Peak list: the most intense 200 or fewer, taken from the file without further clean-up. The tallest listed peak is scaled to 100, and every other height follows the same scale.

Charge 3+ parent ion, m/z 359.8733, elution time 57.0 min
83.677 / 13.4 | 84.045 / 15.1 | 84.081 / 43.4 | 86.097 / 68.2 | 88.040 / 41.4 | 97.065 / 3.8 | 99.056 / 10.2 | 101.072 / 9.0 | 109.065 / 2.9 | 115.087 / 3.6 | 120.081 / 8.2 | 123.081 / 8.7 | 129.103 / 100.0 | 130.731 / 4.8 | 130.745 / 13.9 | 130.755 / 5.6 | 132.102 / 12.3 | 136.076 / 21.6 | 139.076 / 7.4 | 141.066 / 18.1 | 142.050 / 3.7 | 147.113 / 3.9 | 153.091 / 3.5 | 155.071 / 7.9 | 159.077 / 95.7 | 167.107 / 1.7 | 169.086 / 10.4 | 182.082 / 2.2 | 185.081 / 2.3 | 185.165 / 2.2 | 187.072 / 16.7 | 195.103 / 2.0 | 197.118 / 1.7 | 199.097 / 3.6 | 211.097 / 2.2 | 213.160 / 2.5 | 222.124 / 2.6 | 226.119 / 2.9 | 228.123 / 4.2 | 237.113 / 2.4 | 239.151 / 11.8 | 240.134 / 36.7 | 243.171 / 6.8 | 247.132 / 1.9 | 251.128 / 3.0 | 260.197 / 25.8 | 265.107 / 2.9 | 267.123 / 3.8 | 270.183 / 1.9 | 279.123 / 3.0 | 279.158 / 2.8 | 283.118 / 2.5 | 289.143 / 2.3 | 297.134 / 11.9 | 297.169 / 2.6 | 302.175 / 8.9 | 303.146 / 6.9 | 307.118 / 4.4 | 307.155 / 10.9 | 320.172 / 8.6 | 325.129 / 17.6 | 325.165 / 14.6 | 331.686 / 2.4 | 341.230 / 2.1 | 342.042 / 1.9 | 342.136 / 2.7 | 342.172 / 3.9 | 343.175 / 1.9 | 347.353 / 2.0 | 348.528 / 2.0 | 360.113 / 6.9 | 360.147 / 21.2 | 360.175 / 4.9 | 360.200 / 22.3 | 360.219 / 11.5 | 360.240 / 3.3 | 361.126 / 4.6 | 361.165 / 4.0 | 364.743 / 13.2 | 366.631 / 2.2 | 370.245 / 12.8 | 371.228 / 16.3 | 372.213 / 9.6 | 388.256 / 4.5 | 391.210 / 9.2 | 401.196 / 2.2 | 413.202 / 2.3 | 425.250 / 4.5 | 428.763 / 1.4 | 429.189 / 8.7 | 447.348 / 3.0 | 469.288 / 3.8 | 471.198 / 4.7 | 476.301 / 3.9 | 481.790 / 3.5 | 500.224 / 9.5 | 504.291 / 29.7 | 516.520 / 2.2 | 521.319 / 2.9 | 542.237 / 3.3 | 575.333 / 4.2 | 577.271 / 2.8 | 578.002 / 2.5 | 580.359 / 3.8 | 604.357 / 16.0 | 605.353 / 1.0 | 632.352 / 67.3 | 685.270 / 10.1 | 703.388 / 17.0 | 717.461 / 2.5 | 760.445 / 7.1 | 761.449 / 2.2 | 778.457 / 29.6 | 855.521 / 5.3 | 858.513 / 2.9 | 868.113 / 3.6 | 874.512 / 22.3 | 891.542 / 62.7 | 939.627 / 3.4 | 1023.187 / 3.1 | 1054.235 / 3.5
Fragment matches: 132.10 (y1 +L), 260.20 (y2 +K), 388.26 (y3 +Q), 364.74 (y6 2+ +RAL), 891.54 (y7 +Y), 481.79 (y8 2+ +A), 187.07 (b2 +DA), 577.27 (b5 +YRA), 289.14 (b5 2+), 243.17 (y2-NH3), 370.25 (y3-H2O), 371.23 (y3-NH3), 874.51 (y7-NH3), 401.20 (b7-NH3 2+), 88.04 (a1), 159.08 (a2), 341.23 (internal RAL), 391.21 (internal AYR), 469.29 (internal RALQ), 504.29 (internal YRAL), 84.05 (imm. Q-NH3), 84.08 (imm. K-NH3), 86.10 (imm. L/I), 101.07 (imm. Q), 136.08 (imm. Y)
First choice: DAYRALQKL
Certainty: 0.99
PTMs: none; Chemical formula: C48H80N14O14; Matched intensity: 42%; Backbone bonds with an ion: 7 of 8; Source protein: SR-related and CTD-associated factor 4 (SCAF4, O95104); Protein positions: 555-563; Organism: Homo sapiens; Precursor neutral mass: 1076.598 Da; Order taken from the database: R4-A5

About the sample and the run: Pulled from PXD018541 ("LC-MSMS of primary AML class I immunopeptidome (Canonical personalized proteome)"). The sample originates from Homo sapiens. The spectra come from peptides that were not subjected to protease digestion. Measurements were performed with Q Exactive HF as the instrument.